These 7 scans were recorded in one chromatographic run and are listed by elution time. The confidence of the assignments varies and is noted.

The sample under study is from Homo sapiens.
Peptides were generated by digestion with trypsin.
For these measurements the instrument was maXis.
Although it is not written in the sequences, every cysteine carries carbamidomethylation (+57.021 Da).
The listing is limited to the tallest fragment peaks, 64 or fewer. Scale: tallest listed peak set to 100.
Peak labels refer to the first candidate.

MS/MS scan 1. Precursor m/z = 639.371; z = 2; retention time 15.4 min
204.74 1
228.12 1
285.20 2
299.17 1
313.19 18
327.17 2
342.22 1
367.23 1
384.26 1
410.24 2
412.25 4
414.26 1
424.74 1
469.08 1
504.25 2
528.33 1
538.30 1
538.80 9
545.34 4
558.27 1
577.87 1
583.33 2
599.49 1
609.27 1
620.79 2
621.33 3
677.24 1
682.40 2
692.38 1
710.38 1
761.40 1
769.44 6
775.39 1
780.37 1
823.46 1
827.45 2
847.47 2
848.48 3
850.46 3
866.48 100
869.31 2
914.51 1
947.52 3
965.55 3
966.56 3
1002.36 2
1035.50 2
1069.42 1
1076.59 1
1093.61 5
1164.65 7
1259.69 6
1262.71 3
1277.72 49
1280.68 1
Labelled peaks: 299.17 int. AQV, 313.19 b3, 424.74 y8-H2O 2+, 538.30 y10-H2O 2+, 538.80 y10-NH3 2+, 545.34 y5, 682.40 y6, 769.44 y7, 848.48 y8-H2O, 866.48 y8, 965.55 y9, 966.56 y9 M+1, 1076.59 y10-NH3, 1093.61 y10, 1164.65 y11
Best hit: LAQVPSHTVVAR - confident, 99%
Elemental formula: C56H96N18O16
Calculated monoisotopic mass: 1276.7252 Da
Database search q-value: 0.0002
Protein match: Serotransferrin (TF, P02787)
Position in protein: 262-273
Precursor neutral mass: 1276.727 Da

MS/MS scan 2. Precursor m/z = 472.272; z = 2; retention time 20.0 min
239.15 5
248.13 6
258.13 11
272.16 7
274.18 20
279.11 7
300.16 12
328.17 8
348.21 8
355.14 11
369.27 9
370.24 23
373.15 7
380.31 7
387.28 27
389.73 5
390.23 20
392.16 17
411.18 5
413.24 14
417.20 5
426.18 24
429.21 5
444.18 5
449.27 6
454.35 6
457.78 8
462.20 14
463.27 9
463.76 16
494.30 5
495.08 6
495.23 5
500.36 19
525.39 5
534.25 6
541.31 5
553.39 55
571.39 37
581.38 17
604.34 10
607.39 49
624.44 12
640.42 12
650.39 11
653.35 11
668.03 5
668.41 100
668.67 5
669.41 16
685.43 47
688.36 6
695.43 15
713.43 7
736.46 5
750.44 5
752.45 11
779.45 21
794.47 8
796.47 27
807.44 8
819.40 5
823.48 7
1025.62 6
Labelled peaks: 274.18 y2, 355.14 b3-H2O, 370.24 y3-NH3, 373.15 b3, 387.28 y3, 390.23 y7-NH3 2+, 426.18 b4-H2O, 444.18 b4, 463.27 parent-H2O 2+, 463.76 parent-NH3 2+, 500.36 y4, 571.39 y5, 668.41 y6-NH3, 685.43 y6, 779.45 y7-NH3, 796.47 y7
Best hit: FQ[Ammonia-loss]NALLVR - doubtful, 30%; or FQ[Ammonia-loss]NALIVR - doubtful, 30%; or FQN[Ammonia-loss]ALLVR - doubtful, 15%
Precursor neutral mass: 942.529 Da

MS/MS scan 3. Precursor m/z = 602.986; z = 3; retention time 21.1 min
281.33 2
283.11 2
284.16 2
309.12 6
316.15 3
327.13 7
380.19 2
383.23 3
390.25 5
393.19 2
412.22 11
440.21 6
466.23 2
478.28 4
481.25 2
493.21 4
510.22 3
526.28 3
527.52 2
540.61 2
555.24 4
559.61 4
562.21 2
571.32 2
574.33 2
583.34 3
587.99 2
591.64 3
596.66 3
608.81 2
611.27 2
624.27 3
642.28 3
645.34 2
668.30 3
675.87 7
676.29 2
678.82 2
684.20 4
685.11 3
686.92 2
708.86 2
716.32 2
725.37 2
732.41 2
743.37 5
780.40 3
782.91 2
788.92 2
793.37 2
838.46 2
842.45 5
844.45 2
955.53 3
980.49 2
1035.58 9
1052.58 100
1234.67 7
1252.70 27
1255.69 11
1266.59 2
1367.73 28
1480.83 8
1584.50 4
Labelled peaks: 309.12 b3-H2O, 316.15 int. LDS, 327.13 b3, 390.25 y3, 412.22 a4, 440.21 b4, 478.28 y8 2+, 555.24 b5, 574.33 y10-H2O 2+, 583.34 y10 2+, 624.27 b6-H2O, 642.28 b6, 675.87 y12-NH3 2+, 725.37 y6-H2O, 732.41 y13-NH3 2+, 743.37 y6, 788.92 y14-H2O 2+, 842.45 y7, 955.53 y8, 1035.58 y9-NH3, 1052.58 y9, 1234.67 y11-H2O, 1252.70 y11, 1367.73 y12, 1480.83 y13
Best hit: [Glu->pyro-Glu]-ETNLDSLPLVDTHSKR - leaning, 65%
Precursor neutral mass: 1805.936 Da

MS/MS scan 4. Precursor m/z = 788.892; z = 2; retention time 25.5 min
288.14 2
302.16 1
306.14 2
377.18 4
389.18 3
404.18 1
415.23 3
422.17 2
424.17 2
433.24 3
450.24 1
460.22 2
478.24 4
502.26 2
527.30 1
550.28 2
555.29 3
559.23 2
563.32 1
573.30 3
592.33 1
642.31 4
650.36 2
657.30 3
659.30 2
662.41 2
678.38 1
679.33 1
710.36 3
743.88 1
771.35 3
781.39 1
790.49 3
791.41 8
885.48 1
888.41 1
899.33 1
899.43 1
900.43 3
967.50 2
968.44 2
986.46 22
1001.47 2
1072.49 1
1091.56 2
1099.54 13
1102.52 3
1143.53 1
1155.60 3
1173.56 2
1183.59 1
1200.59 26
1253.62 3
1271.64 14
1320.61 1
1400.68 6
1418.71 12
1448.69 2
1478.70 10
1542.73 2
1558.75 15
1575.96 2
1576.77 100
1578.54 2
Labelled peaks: nothing assigned
Best hit: no reliable match
Precursor neutral mass: 1575.769 Da

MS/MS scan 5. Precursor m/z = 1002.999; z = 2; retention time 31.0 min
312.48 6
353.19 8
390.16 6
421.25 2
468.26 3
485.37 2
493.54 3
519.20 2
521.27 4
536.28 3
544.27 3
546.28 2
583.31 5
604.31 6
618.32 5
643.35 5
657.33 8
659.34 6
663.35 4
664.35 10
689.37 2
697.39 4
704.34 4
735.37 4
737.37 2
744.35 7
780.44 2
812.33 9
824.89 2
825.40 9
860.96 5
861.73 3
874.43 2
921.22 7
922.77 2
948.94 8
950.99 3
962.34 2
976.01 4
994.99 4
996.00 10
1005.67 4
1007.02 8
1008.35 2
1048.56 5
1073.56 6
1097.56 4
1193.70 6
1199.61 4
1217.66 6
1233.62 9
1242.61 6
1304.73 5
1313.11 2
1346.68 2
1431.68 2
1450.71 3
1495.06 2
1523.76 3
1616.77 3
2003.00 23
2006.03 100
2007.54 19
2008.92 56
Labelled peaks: 421.25 y3, 536.28 y4, 643.35 b7, 664.35 y5, 735.37 y6, 824.89 y15 2+, 825.40 b9-H2O, 874.43 y16 2+, 1199.61 b12, 1233.62 y11, 1431.68 y13-H2O
Best hit: GSLVQASEAN[Deamidated]LQAAQDFVR - tentative, 50%; or GSLVQASEANLQ[Deamidated]AAQDFVR - doubtful, 25%
Localization is not certain.
Precursor neutral mass: 2003.983 Da

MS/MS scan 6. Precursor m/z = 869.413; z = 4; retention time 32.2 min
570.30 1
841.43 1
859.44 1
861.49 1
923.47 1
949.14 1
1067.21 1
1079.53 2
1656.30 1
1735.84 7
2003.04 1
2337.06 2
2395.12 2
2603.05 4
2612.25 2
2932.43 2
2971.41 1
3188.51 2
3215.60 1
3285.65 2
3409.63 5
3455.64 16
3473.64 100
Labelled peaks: nothing assigned
Best hit: no reliable match
Precursor neutral mass: 3473.623 Da

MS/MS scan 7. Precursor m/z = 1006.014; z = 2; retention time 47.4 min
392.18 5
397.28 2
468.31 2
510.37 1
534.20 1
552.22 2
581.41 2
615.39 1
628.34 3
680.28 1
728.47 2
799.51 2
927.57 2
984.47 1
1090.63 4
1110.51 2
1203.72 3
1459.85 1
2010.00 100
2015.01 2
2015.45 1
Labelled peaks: 392.18 y3, 397.28 b4, 510.37 b5, 534.20 y4-H2O, 552.22 y4, 581.41 b6, 680.28 y5, 728.47 b7, 799.51 b8, 927.57 b9, 1090.63 b10, 1203.72 b11, 1459.85 b13
Best hit: ALVLIAFAQYLQQCPFE - fairly confident, 90%
Elemental formula: C95H143N21O25S
Calculated monoisotopic mass: 2010.0285 Da
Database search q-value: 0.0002
Protein match: Albumin (ALB, P02768)
Position in protein: 45-61
Precursor neutral mass: 2010.013 Da